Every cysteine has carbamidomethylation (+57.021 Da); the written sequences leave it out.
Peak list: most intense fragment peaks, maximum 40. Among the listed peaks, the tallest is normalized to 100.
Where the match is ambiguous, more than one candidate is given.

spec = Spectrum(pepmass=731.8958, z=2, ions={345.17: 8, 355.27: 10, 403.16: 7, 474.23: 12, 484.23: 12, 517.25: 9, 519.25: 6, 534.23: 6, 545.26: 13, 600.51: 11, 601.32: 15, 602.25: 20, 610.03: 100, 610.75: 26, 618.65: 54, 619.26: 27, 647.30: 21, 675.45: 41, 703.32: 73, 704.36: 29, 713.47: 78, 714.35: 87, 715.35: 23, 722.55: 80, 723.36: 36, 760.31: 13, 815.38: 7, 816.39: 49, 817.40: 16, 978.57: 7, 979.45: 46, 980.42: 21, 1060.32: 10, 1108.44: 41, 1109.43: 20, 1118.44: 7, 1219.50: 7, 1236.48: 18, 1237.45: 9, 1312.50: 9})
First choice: ILQEYITQEGHK(+4), 99%
Calculated monoisotopic mass: 1461.7766 Da
Precursor error: +0.3 ppm
Backbone bonds with an ion: 10 of 11
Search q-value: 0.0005
Source protein: AP-1 complex subunit mu-1 (AP1M1, Q9BXS5)
Protein positions: 130-141
Protein's organism: Homo sapiens
Fragment assignments: y3 (345.17); b3 (355.27); y4 (474.23); b4 (484.23); y5 (602.25); y10(2+) (618.65); a5 (619.26); b5 (647.30); y11(2+) (675.45); y6 (703.32); y6 isotope (704.36); parent-H2O(2+) (722.55); b6 (760.31); y7 (816.39); y7 isotope (817.40); y8 (979.45); y8 isotope (980.42); y9 (1108.44); y9 isotope (1109.43); b9 (1118.44); y10-NH3 (1219.50); y10 (1236.48); y10 isotope (1237.45); b11 (1312.50)

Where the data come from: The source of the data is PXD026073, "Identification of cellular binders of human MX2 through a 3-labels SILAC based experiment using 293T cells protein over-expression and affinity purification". The analysed material came from Homo sapiens. Protease: trypsin. MS/MS acquired on LTQ Orbitrap Velos. MS2 resolution: low (0.5 m/z tolerance).